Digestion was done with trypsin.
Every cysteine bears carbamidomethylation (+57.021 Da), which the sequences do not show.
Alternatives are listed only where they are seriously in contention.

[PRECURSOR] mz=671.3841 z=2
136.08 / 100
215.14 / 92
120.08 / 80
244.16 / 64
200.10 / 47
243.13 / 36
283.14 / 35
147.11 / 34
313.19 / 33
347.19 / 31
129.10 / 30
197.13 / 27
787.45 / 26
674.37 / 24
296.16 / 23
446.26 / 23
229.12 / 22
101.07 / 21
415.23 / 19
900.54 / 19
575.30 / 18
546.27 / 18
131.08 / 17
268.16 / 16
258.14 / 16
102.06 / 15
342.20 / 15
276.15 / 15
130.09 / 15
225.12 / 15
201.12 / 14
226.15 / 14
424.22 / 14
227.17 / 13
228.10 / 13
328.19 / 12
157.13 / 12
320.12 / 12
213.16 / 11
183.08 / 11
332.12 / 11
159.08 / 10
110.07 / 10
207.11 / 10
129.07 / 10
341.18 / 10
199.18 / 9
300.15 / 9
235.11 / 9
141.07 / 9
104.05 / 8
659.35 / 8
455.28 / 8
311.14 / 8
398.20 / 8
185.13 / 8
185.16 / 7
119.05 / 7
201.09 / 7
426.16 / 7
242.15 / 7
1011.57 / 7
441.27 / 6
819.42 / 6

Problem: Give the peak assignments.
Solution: 147.11 (y1 +K), 276.15 (y2 +E), 347.19 (y3 +A), 446.26 (y4 +V), 575.30 (y5 +E), 674.37 (y6 +V), 787.45 (y7 +L), 900.54 (y8 +L), 243.13 (b2 +EL), 129.10 (y1-H2O), 130.09 (y1-NH3), 258.14 (y2-H2O), 1011.57 (y9-NH3), 225.12 (b2-H2O), 296.16 (b3-H2O), 424.22 (b4-H2O), 102.06 (a1), 215.14 (a2), 300.15 (internal EVA), 313.19 (internal LAQ), 328.19 (internal VEV), 342.20 (internal LVE), 441.27 (internal LVEV), 455.28 (internal LLVE), 101.07 (imm(Q))

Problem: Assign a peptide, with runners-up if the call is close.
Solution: ELAQLLVEVAEK
Estimated probability: 0.99

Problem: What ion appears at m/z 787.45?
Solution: m/z 787.45 represents y7, namely the last 7 residues (LVEVAEK), charge 1+.